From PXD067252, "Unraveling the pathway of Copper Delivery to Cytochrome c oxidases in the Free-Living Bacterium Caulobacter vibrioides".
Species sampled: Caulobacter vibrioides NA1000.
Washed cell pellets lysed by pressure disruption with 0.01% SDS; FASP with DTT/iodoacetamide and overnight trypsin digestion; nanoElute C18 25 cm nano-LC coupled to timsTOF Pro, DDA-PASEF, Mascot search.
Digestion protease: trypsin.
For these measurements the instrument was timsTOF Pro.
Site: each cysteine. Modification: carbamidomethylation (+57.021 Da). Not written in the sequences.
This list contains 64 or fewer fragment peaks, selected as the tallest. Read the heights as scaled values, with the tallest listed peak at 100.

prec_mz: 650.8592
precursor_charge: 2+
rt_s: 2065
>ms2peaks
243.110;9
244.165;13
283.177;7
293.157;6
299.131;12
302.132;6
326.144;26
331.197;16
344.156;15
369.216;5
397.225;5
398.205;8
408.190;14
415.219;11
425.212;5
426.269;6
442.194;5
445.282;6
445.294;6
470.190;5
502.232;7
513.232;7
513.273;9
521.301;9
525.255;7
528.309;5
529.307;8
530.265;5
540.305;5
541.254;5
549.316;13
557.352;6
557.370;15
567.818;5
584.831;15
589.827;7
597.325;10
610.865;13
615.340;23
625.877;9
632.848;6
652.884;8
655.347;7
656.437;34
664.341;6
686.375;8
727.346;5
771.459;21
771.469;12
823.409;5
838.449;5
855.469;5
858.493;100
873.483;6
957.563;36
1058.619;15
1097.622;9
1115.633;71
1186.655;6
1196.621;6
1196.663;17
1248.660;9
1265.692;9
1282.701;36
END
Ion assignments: b3+ (243.11), y2+ (244.17), b4-H2O+ (326.14), y3+ (331.20), b4+ (344.16), internal SDVL (415.22), b5-H2O+ (425.21), y4-H2O+ (426.27), b6-NH3+ (513.23), y10-NH3++ (521.30), b6+ (530.27), y11-H2O++ (549.32), y5+ (557.37), y12-H2O++ (584.83), y6+ (656.44), y7+ (771.46), y8+ (858.49), y9+ (957.56), y10+ (1058.62), y11-H2O+ (1097.62), y11+ (1115.63), y12+ (1186.66)
Interpretation: NAGTVSDVLLSPK
P(correct): 99%
Monoisotopic mass: 1299.7034 Da | Precursor mass error: +0.3 ppm | Intensity explained: 57% | Cleavages seen: 10 of 12 | From protein: TonB-dependent receptor (CCNA_01203, A0A0H3C6R8) | Precursor neutral mass: 1299.704 Da